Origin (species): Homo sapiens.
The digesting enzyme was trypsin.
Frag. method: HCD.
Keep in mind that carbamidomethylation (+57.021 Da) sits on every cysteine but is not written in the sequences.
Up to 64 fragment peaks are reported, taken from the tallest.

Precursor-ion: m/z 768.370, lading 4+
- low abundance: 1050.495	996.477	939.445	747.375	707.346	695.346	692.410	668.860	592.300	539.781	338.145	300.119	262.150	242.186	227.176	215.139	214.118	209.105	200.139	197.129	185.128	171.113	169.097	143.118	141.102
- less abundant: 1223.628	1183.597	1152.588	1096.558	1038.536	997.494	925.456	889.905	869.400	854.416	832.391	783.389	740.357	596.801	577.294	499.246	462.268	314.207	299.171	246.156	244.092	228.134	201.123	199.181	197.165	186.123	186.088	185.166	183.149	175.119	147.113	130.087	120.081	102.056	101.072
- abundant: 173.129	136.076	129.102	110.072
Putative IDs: {"KLLEAHEEQNVDSYTESVKEYDSISR via the M+1 peak": "85%"}
Modifications: none
Calculated monoisotopic mass: 3068.4575 Da
Backbone bonds with an ion: 16 of 25
Residues whose order the peaks leave open: K1-L2, L3-H6, E7-Q9, S13-Y14, T15-E16, S23-I24
Annotated peaks: 101.072: Q immonium | 102.056: E immonium | 110.072: H immonium | 136.076: Y immonium | 175.119: y(1) | 242.186: b(2) | 262.150: y(2) | 338.145: int(EAH) | 462.268: y(4) | 499.246: y(8) 2+ | 539.781: b(9) 2+ | 577.294: y(5) | 592.300: y(10) 2+ | 596.801: b(10) 2+ | 692.410: b(6) | 707.346: y(12) 2+ | 740.357: y(6) | 832.391: y(14) 2+ | 869.400: y(7) | 889.905: y(15) 2+ | 939.445: y(16) 2+ | 997.494: y(8) | 1096.558: y(9) | 1183.597: y(10)